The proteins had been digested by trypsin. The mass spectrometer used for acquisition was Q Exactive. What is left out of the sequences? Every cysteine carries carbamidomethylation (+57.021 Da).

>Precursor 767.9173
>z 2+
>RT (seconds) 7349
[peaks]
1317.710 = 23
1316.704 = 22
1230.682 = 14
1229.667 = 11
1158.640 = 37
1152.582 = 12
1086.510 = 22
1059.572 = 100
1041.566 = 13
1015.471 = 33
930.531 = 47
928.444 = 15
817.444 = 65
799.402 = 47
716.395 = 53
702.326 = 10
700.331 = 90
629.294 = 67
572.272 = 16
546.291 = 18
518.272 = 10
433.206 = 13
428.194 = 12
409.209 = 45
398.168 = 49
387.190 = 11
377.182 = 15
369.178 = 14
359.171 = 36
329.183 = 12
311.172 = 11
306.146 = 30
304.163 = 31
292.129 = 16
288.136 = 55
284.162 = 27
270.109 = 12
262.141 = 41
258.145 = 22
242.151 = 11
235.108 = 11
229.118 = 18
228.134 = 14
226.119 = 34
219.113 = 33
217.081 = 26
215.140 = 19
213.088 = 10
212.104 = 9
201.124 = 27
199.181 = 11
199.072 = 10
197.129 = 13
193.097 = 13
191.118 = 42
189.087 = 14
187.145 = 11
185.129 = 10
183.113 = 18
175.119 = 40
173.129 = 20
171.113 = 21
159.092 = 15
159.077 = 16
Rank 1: AFSAVELTGIIEER
P(correct): 99%
Monoisotopic mass: 1533.8039 Da; Observed mass: 1533.820 Da; Residues whose order the peaks leave open: A1-F2, G9-I10
Annotation:
  1059.572 y9
  817.444 y7
  288.136 b3-H2O
  716.395 y6
  930.531 y8
  191.118 a2
  175.119 y1
  1158.640 y10
  359.171 b4-H2O
  219.113 b2
  304.163 y2
  306.146 b3
  201.124 int(VE-CO)
  1317.710 y12 iso1
  1316.704 y12
  258.145 int(SAV)
  171.113 int(AV)
  215.140 int(LT)
  546.291 y4
  229.118 int(VE)
  159.077 int(SA)
  377.182 b4
  197.129 int(LT-H2O)
  433.206 y3
  1041.566 y9-H2O
  235.108 int(FS)
  1229.667 y11
  387.190 int(SAVE)
  187.145 int(LT-CO)